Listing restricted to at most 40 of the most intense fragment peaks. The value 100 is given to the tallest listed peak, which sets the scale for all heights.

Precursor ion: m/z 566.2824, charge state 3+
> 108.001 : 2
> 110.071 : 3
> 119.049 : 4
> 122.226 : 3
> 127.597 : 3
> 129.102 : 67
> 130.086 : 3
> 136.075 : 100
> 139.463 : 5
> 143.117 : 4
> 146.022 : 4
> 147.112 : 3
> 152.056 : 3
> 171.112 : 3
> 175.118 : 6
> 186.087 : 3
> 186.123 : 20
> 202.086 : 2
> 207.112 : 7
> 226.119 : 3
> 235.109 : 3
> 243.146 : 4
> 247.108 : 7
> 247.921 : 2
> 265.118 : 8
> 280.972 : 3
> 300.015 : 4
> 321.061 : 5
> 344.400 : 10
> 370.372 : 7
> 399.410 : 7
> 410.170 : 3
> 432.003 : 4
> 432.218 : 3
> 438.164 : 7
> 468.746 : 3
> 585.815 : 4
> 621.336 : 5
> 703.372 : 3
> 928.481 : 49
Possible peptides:
1) EYYAGGKPQGTIEQR, 0.90
Mods: none
Elemental formula: C74H113N21O25
Theoretical neutral mass: 1695.8216 Da
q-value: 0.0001
Source protein: Primer terminal protein (3, P03681)
Neutral mass: 1695.825 Da
Stretches of unproven order: E1-Y3, G5-K7, P8-Q9, G10-I12, E13-Q14
Fragment ions: 175.118 y_1+, 432.218 y_3+, 703.372 y_6+, 928.481 y_8+, 585.815 y_11++, 621.336 y_12++, 438.164 b_3-H2O+, 265.118 a_2+, 186.087 int QG, 186.123 int GK, 207.112 int YA-CO, 226.119 int PQ, 235.109 int YA, 243.146 int GGK, 136.075 Imm-Y

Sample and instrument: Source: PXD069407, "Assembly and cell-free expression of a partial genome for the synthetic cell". Recorded for this sample: material: cell-free expression reaction (PURE system); time: 16 h at 37 °C; extract: tryptic digest. The protease used was trypsin. Spectra from Q Exactive.